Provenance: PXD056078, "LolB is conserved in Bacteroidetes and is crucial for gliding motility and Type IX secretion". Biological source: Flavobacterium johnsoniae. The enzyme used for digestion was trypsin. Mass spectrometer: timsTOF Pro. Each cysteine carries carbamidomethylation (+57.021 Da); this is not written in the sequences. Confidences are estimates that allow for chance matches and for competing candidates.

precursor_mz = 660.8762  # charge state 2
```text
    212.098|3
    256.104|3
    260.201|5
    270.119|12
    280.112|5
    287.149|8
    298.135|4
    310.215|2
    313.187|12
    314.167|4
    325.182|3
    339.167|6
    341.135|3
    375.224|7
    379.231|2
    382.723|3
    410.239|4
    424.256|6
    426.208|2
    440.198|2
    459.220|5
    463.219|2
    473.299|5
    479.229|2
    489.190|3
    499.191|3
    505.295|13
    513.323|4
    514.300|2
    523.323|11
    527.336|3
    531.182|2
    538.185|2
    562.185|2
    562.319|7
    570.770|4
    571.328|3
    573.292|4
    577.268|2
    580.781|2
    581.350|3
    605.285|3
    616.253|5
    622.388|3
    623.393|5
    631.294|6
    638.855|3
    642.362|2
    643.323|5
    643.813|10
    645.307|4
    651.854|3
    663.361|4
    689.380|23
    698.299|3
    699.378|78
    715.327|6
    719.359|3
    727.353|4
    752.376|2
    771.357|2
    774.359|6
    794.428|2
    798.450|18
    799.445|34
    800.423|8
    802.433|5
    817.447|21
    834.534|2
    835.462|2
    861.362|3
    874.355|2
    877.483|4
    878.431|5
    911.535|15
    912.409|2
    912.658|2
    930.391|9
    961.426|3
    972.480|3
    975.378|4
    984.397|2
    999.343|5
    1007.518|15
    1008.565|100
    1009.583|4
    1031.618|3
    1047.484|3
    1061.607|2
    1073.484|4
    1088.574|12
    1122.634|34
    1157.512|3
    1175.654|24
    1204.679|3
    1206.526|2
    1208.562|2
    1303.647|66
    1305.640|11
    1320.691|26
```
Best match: VVNPLVGEQLPR
Est. probability: 90%
Mods: none
Chemical formula: C59H101N17O17
Error: -13.8 ppm
Share of listed intensity explained: 35%
Bonds covered: 7 of 11
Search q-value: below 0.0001
From protein: Hydrogenase expression/formation protein HypE (BKM63_22890, A0A1J7BM20)
Neutral mass: 1319.738 Da
Residues whose order the peaks leave open: Q9-R12
Peak identities: 513.323: y4; 642.362: y5; 699.378: y6; 798.450: y7; 911.535: y8; 1008.565: y9; 1122.634: y10; 313.187: b3; 410.239: b4; 523.323: b5; 622.388: b6; 1204.679: y11-NH3; 310.215: internal-PLV; 424.256: internal-VNPL